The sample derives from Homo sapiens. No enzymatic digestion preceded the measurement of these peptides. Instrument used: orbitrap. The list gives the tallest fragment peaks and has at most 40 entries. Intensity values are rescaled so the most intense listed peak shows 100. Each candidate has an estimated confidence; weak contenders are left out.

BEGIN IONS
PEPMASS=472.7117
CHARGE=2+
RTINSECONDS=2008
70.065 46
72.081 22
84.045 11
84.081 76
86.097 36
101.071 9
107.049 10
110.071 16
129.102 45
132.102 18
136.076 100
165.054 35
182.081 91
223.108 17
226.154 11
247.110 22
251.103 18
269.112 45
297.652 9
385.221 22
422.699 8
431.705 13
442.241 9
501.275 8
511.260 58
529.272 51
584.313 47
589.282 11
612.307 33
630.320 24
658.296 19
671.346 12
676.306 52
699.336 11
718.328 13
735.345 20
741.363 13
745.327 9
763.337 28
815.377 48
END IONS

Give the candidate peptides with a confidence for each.
* RLDGSM[Oxidation]SY | 99%

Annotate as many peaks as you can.
  136.076 imm(Y)
  182.081 y1
  511.260 b5-H2O
  676.306 b6
  529.272 b5
  269.112 y2
  86.097 imm(L/I)
  612.307 b6-CH4SO
  763.337 b7
  385.221 b3
  735.345 a7
  658.296 b6-H2O
  251.103 y2-H2O
  699.336 b7-CH4SO
  442.241 b4
  745.327 b7-H2O
  501.275 a5

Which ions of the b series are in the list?
b3, b4, b5, b6 and b7.

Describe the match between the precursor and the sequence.
The calculated m/z comes out at 472.7107, for an error of +2.0 ppm.

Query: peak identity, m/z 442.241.
m/z 442.241 corresponds to b4, i.e. the first 4 residues (RLDG), charge 1+.